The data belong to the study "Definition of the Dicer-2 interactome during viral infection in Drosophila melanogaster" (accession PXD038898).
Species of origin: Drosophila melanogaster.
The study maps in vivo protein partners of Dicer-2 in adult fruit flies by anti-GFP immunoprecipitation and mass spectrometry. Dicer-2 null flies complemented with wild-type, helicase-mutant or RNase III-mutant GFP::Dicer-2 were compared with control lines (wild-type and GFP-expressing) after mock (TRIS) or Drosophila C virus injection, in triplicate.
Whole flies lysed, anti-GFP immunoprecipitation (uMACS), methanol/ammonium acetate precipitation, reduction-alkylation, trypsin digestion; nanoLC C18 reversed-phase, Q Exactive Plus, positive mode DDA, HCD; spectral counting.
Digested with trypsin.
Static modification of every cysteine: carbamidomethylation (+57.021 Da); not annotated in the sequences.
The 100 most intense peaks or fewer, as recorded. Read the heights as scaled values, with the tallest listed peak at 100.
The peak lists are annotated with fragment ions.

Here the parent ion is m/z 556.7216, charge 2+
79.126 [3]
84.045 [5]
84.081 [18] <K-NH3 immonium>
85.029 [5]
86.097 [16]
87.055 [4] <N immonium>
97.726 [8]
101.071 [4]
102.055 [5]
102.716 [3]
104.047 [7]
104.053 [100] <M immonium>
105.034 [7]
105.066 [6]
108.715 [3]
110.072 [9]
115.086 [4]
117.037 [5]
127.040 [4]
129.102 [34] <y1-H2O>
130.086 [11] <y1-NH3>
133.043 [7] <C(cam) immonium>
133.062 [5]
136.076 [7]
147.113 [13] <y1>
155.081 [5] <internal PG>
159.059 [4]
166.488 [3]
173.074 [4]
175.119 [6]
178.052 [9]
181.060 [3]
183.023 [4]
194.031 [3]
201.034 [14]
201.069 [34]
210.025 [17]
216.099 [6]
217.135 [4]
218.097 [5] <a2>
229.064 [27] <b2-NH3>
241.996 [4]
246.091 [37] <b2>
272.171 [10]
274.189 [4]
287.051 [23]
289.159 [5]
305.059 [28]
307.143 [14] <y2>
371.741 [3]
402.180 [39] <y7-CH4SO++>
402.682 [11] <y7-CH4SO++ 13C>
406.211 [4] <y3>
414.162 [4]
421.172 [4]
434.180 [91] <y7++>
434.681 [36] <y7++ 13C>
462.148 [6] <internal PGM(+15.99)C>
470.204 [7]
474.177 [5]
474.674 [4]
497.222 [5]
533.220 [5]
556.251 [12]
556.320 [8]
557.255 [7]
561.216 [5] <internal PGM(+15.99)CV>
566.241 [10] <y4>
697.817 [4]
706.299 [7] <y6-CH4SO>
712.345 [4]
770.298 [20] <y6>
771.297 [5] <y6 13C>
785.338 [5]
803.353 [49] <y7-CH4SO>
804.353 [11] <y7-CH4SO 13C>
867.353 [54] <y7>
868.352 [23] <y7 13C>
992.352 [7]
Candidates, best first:
1. MNPGM(+15.99)CVCK (99%)
PTMs: oxidation on M5; Monoisotopic mass: 1111.4283 Da; Precursor mass error: +0.3 ppm; Organism: Drosophila melanogaster; Observed mass: 1111.429 Da